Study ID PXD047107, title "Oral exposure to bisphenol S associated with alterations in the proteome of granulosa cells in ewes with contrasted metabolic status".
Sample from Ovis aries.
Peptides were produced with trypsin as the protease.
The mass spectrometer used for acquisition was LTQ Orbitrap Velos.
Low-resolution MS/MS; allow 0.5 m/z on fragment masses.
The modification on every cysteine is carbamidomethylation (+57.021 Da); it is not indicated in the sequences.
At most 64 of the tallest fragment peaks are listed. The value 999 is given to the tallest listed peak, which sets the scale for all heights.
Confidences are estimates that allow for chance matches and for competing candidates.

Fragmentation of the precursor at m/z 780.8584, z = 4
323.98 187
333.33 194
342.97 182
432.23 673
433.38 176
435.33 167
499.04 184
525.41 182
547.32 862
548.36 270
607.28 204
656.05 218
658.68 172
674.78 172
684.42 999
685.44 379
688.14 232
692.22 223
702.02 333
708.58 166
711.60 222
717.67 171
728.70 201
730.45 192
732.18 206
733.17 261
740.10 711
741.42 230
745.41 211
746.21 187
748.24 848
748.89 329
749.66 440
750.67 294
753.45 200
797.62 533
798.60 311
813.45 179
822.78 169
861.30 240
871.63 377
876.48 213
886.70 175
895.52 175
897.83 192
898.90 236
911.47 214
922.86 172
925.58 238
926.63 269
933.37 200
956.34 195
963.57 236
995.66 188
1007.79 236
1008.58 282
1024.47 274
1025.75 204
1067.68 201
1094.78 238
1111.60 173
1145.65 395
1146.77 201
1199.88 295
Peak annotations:
- 333.33: y3
- 432.23: y4
- 547.32: y5
- 684.42: y6
- 925.58: y8
- 813.45: y14++
- 748.24: b12++
- 433.38: y4 M+1
- 548.36: y5 M+1
- 685.44: y6 M+1
Best candidate: QKVGQLEEQCQEPCQDTVKIHDVTGR with a calcium ion in place of two protons (+37.947 Da) (unlocalised) - possible, 40%; else none of these - possible, 60%
Precursor neutral mass: 3119.404 Da